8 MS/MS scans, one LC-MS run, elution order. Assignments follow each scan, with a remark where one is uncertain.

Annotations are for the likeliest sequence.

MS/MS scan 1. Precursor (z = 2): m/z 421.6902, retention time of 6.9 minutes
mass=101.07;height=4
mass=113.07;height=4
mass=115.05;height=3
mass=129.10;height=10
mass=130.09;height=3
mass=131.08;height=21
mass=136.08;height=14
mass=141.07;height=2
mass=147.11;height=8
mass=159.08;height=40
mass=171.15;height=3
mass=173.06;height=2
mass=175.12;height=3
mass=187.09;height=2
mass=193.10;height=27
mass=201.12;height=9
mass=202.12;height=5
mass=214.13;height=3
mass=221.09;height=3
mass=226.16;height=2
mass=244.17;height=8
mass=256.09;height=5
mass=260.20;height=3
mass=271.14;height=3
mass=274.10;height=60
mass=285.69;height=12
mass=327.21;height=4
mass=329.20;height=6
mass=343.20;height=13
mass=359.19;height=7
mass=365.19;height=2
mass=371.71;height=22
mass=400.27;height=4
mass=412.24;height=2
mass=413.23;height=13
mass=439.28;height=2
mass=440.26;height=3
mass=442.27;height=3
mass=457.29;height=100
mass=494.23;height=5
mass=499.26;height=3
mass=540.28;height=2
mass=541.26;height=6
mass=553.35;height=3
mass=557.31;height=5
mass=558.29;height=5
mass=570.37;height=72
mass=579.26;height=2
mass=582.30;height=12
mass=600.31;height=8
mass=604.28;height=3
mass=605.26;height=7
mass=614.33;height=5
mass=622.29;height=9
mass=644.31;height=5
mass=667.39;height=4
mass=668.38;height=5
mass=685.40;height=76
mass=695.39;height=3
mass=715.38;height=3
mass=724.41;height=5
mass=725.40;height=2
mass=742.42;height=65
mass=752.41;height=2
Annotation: y1 +K at 147.11, y3 +M[Oxidation]A at 365.19, y4 +E at 494.23, y5 +Q at 622.29, b2 +GY at 221.09, y1-H2O at 129.10, y1-NH3 at 130.09, y2-NH3 at 201.12, y5-CH4SO at 558.29, y5-H2O at 604.28, y5-NH3 at 605.26, a2 at 193.10, imm(Q) at 101.07, imm(Y) at 136.08
Best match: GYQEM[Oxidation]AK
Assignment confidence: very likely
Calculated monoisotopic mass: 841.3640 Da | Matched intensity: 14% | Backbone bonds with an ion: 4 of 6

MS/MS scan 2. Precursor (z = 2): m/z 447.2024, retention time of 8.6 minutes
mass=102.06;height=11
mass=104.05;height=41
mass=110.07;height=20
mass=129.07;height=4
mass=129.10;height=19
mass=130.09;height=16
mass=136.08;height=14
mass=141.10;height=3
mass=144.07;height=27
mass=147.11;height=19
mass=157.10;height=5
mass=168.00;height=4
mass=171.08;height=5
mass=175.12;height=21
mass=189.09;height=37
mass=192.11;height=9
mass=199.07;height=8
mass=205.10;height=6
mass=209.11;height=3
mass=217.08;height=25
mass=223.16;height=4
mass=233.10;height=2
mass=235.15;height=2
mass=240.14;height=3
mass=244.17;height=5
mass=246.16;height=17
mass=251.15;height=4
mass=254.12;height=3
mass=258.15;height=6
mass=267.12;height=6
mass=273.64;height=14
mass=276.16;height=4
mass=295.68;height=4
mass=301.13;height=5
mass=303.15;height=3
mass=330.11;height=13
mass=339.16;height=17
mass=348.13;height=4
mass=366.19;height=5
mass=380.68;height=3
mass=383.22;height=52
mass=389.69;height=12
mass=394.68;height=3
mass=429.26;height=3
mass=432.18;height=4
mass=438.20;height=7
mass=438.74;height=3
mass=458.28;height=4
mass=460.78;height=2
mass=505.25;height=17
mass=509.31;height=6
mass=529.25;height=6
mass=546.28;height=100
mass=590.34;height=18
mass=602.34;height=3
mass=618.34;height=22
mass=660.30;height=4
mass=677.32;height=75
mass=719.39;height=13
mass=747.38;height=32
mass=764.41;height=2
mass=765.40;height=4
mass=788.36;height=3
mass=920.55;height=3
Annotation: y1 +R at 175.12, y2 +A at 246.16, y3 +H at 383.22, y4 +Y at 546.28, y4++ at 273.64, y5 +M at 677.32, y5++ at 339.16, y6++ +T at 389.69, b2 +DT at 217.08, b3 +M at 348.13, y3-NH3 at 366.19, y4-NH3 at 529.25, y6-H2O++ at 380.68, b2-H2O at 199.07, b3-H2O at 330.11, a2 at 189.09, prec-H2O++ at 438.20, internal-TM-CO at 205.10, internal-HA at 209.11, internal-TM at 233.10, internal-YH at 301.13, imm(M) at 104.05, imm(H) at 110.07, imm(Y) at 136.08
Best match: DTMYHAR
Assignment confidence: near certain
Calculated monoisotopic mass: 892.3861 Da | Matched intensity: 62% | Backbone bonds with an ion: 6 of 6

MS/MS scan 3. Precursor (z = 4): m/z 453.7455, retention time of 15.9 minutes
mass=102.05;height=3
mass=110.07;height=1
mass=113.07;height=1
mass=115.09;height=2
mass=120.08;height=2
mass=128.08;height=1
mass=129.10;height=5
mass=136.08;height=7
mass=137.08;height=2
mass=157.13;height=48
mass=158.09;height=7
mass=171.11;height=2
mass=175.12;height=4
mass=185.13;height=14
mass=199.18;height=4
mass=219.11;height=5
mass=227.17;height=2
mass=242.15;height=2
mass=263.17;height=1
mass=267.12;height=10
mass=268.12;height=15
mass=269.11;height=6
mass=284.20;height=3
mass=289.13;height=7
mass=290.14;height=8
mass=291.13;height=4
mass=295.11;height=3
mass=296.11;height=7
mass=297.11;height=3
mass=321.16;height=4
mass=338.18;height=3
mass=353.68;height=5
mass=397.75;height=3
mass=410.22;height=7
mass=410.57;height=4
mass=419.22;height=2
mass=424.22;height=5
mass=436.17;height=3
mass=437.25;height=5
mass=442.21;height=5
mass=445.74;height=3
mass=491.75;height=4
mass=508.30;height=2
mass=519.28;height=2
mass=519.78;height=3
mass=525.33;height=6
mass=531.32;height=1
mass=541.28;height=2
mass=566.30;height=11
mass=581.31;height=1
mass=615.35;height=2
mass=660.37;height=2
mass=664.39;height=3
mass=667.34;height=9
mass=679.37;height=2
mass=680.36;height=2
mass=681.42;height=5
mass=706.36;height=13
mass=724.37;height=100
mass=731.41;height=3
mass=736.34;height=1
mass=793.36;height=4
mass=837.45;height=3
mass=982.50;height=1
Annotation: y4 at 531.32, y5 +E at 660.37, y6 +A at 731.41, b9++ at 442.21, b10 +V at 982.50, b10++ at 491.75, b11++ +V at 541.28, y1-H2O at 129.10, imm(E) at 102.05, imm(H) at 110.07, imm(F) at 120.08
Best match: AGEHGRGFAVVAEEVRK
Assignment confidence: very likely
Calculated monoisotopic mass: 1810.9438 Da | Matched intensity: 7% | Backbone bonds with an ion: 5 of 16

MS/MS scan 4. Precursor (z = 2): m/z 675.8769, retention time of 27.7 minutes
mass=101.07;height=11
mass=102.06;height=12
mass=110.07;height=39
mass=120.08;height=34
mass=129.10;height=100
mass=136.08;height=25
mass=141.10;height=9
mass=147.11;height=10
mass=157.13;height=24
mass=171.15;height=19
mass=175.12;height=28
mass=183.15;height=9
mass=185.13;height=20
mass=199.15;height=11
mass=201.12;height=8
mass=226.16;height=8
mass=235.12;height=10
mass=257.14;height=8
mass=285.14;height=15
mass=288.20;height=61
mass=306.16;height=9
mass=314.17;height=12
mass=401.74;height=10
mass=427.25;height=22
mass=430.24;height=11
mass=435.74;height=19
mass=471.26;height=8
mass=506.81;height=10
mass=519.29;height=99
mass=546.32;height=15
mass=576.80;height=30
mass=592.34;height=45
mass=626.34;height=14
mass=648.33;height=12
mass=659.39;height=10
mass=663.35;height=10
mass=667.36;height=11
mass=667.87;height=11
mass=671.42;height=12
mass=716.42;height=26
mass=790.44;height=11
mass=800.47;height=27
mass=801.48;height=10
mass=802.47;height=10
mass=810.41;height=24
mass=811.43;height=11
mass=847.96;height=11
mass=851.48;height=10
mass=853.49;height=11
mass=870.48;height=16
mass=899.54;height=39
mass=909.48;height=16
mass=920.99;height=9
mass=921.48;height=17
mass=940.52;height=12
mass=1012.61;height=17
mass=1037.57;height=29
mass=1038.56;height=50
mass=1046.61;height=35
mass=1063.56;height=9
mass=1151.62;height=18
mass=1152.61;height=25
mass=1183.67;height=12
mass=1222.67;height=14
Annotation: y1 +R at 175.12, y2 +I at 288.20, y5 +YPD at 663.35, y6 +F at 810.41, y7 +V at 909.48, y8 +E at 1038.56, y9 +L at 1151.62, y10 +A at 1222.67, b7 at 851.48, b9 +PD at 1063.56, prec-NH3++ at 667.36, imm(E) at 102.06, imm(F) at 120.08, imm(Y) at 136.08, prec-NH3++ M+1 at 667.87
Best match: KALEVFYPDIR
Assignment confidence: near certain
Calculated monoisotopic mass: 1349.7343 Da | Matched intensity: 26% | Backbone bonds with an ion: 9 of 10

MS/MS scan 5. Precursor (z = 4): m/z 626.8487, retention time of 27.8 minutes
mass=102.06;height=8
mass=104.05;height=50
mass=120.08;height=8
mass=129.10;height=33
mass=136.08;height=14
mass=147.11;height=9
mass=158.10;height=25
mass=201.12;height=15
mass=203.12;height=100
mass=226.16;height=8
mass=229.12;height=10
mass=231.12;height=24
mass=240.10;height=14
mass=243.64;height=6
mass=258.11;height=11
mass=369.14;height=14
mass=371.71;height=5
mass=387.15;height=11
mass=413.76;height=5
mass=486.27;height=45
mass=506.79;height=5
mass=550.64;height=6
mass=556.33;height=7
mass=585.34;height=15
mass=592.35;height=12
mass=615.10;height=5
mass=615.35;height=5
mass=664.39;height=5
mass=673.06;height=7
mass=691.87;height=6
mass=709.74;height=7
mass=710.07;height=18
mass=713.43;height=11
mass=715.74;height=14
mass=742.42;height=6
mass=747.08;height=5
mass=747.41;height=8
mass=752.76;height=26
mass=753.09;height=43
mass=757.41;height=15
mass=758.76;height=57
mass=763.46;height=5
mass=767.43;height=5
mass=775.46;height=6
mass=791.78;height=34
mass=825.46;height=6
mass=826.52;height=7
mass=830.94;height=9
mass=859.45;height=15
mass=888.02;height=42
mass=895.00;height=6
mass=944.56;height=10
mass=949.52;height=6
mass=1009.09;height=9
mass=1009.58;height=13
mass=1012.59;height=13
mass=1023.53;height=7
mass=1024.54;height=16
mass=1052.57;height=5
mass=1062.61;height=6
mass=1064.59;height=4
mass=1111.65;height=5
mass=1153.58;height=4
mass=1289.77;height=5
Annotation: y1 +K at 147.11, y5 at 486.27, y5++ at 243.64, y6 +V at 585.34, y7 +K at 713.43, y8 +I at 826.52, y8++ at 413.76, y10 +GE at 1012.59, y10++ at 506.79, y11 +V at 1111.65, y11++ at 556.33, y14++ +YFK at 775.46, y16++ +PK at 888.02, y16+++ at 592.35, y17++ +L at 944.56, y18++ +E at 1009.09, y18+++ at 673.06, y19+++ +Q at 715.74, y20+++ +E at 758.76, y21+++ +V at 791.78, b2 +MV at 231.12, y1-H2O at 129.10, y19-NH3++ at 1064.59, a2 at 203.12, internal-VE-CO at 201.12, internal-PK at 226.16, internal-VE at 229.12, internal-EQ-H2O at 240.10, internal-EQ at 258.11, internal-EQE-H2O at 369.14, internal-EQE at 387.15, internal-PKYFK at 664.39, imm(E) at 102.06, imm(M) at 104.05, imm(F) at 120.08, imm(Y) at 136.08, y18++ M+1 at 1009.58
Best match: MVEQELPKYFKVGEIKVPGGQK
Assignment confidence: near certain
Calculated monoisotopic mass: 2503.3509 Da | Matched intensity: 71% | Backbone bonds with an ion: 14 of 21

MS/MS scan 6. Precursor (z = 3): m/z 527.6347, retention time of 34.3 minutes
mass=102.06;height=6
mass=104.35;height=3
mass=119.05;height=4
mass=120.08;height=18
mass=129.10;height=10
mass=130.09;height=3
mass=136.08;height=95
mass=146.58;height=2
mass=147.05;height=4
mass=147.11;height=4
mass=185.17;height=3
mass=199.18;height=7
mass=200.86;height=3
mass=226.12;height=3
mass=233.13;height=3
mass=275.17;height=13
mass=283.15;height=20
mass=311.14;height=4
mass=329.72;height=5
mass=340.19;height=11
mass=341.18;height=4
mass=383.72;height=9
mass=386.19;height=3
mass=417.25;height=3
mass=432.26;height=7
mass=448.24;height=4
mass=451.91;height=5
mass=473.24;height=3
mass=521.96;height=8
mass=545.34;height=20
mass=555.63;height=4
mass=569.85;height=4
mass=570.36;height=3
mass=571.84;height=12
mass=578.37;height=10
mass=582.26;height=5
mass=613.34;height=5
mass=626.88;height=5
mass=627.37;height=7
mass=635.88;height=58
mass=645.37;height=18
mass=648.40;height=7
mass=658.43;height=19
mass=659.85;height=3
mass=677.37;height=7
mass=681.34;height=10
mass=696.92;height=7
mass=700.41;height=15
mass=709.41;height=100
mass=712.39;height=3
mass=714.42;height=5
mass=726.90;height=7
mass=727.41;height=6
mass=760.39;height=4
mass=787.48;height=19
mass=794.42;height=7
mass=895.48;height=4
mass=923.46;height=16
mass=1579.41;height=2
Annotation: y1 +K at 147.11, y3 +RE at 432.26, y4 +L at 545.34, y5 +L at 658.43, y5++ at 329.72, y6 +E at 787.48, y9++ +RVL at 578.37, y10++ +D at 635.88, y11++ +F at 709.41, b2 +YF at 311.14, b4 +DR at 582.26, b5 +V at 681.34, b6 +L at 794.42, b7 +E at 923.46, y1-H2O at 129.10, y1-NH3 at 130.09, y9-NH3++ at 569.85, y10-H2O++ at 626.88, y10-NH3++ at 627.37, y11-H2O++ at 700.41, a2 at 283.15, prec-NH3+++ at 521.96, imm(E) at 102.06, imm(F) at 120.08, imm(Y) at 136.08
Best match: YFDRVLELLREK
Assignment confidence: near certain
Calculated monoisotopic mass: 1579.8722 Da | Matched intensity: 72% | Backbone bonds with an ion: 10 of 11

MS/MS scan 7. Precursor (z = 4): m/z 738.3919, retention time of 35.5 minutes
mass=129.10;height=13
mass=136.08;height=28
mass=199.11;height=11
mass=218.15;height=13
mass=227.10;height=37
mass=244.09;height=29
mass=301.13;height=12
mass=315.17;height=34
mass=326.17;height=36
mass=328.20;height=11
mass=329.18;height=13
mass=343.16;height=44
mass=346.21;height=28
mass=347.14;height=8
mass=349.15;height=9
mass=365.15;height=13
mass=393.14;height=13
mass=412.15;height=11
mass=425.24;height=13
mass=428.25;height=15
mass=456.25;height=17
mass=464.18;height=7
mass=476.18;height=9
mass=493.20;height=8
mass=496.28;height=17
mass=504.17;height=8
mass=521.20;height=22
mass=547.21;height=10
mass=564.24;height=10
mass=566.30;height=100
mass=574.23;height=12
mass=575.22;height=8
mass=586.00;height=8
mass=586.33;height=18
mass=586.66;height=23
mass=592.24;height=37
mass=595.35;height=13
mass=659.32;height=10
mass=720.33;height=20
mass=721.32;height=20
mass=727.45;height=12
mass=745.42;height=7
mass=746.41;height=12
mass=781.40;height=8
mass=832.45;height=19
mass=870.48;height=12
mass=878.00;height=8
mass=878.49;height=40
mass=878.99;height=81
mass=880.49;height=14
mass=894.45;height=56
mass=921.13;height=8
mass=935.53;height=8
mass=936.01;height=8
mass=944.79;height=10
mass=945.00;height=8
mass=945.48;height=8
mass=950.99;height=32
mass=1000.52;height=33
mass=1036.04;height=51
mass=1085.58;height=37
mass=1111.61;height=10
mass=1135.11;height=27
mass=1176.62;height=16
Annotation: y6 at 746.41, y15++ at 894.45, y16++ +I at 950.99, y17++ +V at 1000.52, y18++ +A at 1036.04, y19++ +V at 1085.58, y20++ +V at 1135.11, y22+++ +PE at 832.45, b3 +AGD at 244.09, b4 +V at 343.16, b5 +I at 456.25, b8 +PEV at 781.40, b9 +V at 880.49, a4 at 315.17, a5 at 428.25, internal-PEV at 326.17, internal-DVIP at 425.24, internal-PEVVA at 496.28, internal-PEVVAV at 595.35
Best match: AGDVIPEVVAVIPEERTGDEKPFVMPR
Assignment confidence: very likely
Calculated monoisotopic mass: 2949.5270 Da | Matched intensity: 39% | Backbone bonds with an ion: 10 of 26

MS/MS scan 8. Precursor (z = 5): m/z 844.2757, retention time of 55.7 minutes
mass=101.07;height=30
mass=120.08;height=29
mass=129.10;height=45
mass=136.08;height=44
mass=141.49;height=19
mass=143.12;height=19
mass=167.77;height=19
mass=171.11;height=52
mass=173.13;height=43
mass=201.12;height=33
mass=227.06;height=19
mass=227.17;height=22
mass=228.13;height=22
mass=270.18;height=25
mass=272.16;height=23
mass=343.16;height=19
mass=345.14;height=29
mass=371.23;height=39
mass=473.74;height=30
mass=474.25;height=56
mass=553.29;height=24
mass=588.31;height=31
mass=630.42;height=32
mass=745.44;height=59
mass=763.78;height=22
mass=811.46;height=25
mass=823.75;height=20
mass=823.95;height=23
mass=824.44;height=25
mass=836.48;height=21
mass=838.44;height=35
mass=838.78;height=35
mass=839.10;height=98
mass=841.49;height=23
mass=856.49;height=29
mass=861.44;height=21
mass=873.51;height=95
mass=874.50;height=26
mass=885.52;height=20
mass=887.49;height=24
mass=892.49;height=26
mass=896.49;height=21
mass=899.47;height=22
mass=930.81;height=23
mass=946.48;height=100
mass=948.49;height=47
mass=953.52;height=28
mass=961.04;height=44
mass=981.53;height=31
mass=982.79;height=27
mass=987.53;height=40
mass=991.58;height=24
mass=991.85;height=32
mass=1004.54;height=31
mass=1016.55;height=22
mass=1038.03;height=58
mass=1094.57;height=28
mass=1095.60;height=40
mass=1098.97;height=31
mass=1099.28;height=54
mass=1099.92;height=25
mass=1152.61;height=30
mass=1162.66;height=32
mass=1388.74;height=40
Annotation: y6 at 630.42, y7 +D at 745.44, y8 +Q at 873.51, y16++ at 836.48, b2 +VA at 171.11, b3 +V at 270.18, b4 +T at 371.23, y1-H2O at 129.10, y8-NH3 at 856.49, a2 at 143.12, imm(Q) at 101.07
Best match: VAVTPDINIPATAAMVQEQVKNRVLEVTGVTVQDVAITVK
Assignment confidence: toss-up

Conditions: The analysed material came from Desulfofundulus sp. TPOSR. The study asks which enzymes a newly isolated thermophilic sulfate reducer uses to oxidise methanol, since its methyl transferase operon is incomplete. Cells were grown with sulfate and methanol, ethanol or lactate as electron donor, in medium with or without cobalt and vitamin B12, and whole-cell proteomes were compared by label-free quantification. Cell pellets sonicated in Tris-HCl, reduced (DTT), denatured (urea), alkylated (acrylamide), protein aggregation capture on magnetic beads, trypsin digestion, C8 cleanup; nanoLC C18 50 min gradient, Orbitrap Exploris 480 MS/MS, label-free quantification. Digestion protease: trypsin. Spectra were acquired by HCD fragmentation; the instrument was Orbitrap Exploris 480.